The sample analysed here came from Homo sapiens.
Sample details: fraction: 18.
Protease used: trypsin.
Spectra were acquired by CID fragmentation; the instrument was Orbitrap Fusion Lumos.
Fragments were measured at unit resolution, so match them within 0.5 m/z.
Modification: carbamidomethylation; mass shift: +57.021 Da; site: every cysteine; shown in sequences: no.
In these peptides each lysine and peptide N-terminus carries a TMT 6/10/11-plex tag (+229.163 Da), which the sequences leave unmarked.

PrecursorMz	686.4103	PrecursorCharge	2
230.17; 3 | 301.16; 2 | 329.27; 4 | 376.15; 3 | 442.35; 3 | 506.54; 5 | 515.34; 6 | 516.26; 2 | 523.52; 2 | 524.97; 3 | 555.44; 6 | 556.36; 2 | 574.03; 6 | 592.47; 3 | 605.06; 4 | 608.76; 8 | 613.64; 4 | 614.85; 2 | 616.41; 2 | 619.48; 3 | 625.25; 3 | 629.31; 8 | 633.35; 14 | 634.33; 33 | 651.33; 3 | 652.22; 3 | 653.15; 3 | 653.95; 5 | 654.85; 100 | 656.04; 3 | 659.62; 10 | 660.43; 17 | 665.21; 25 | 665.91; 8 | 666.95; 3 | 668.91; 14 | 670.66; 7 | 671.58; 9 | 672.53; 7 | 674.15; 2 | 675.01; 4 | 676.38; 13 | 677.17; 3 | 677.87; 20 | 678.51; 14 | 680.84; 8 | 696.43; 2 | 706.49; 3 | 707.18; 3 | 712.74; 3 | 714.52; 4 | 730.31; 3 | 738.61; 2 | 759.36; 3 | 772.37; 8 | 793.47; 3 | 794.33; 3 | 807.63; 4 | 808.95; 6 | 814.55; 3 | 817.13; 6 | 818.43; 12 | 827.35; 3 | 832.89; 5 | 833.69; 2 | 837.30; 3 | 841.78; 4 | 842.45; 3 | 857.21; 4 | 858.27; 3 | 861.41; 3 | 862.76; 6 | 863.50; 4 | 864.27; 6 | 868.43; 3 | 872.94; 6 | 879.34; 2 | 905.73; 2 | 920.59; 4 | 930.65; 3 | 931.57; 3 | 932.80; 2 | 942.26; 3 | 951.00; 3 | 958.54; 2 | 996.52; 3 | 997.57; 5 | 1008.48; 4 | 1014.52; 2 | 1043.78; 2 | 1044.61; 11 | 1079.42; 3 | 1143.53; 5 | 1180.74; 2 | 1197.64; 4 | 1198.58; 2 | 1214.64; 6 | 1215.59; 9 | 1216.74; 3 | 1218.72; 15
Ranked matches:
* VLLSAQTSPAR	0.90
Mods: only the fixed ones
Elemental formula: C57[13C]4H107N16[15N]O18
Calculated monoisotopic mass: 1370.8085 Da
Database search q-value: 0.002
Protein match: Fas-activated serine/threonine kinase (FASTK, Q14296)
Protein positions: 38-48
Protein's organism: Homo sapiens
Measured neutral mass: 1370.806 Da
Interpreted peaks: a1+ = 301.16, b1+ = 329.27, b2+ = 442.35, b3+ = 555.44, b3+ isotope = 556.36, y6+ = 659.62, y7+ = 730.31, b10-NH3+ = 1180.74, b10+ = 1197.64, b10+ isotope = 1198.58